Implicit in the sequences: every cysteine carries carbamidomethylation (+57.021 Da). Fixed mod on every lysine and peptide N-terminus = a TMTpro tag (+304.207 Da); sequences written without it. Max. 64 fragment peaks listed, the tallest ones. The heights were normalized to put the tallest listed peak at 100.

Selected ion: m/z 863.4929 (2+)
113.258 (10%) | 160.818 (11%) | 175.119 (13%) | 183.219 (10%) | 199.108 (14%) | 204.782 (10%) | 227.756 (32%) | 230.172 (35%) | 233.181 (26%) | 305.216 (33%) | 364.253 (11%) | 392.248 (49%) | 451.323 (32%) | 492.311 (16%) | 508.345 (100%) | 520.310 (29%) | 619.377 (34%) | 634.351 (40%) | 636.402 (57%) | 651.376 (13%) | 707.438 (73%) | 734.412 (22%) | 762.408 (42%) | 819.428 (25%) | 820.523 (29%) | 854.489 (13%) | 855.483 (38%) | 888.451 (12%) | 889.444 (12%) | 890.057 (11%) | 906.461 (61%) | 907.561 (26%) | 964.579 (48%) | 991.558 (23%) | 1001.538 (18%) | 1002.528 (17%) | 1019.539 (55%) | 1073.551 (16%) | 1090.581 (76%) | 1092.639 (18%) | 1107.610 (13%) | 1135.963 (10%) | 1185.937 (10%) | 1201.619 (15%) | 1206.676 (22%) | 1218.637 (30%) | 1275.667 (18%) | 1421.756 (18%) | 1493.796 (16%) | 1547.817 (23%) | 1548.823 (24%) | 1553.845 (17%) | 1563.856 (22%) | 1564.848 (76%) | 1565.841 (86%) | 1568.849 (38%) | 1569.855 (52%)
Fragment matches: [(451.323, "y1 +K"), (508.345, "y2 +G"), (636.402, "y3 +Q"), (707.438, "y4 +A"), (820.523, "y5 +L"), (907.561, "y6 +S"), (964.579, "y7 +G"), (1092.639, "y8 +Q"), (1206.676, "y9 +N"), (392.248, "b1 +S"), (520.310, "b2 +Q"), (634.351, "b3 +N"), (762.408, "b4 +Q"), (819.428, "b5 +G"), (906.461, "b6 +S"), (1019.539, "b7 +L"), (1090.581, "b8 +A"), (1218.637, "b9 +Q"), (1275.667, "b10 +G"), (619.377, "y3-NH3"), (888.451, "b6-H2O"), (889.444, "b6-NH3"), (1001.538, "b7-H2O"), (1002.528, "b7-NH3"), (1073.551, "b8-NH3"), (1201.619, "b9-NH3"), (364.253, "a1"), (492.311, "a2"), (734.412, "a4"), (991.558, "a7"), (854.489, "prec-H2O^2"), (305.216, "cleaved tag")]
Peptide: SQNQGSLAQGK
Conf.: very high, 99%
Other possibilities: none
Calculated monoisotopic mass: 1724.9666 Da
Mass error: +2.7 ppm
Explained intensity: 63%
Backbone bonds with an ion: 10 of 10
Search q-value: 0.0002
Organism: Homo sapiens
Precursor neutral mass: 1724.971 Da
Stretches of unproven order: none

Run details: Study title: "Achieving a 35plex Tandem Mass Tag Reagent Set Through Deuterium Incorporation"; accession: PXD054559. Material from Homo sapiens was analysed. Experimental condition: material: cells. Protein cleavage by trypsin. The experiment used HCD for fragmentation.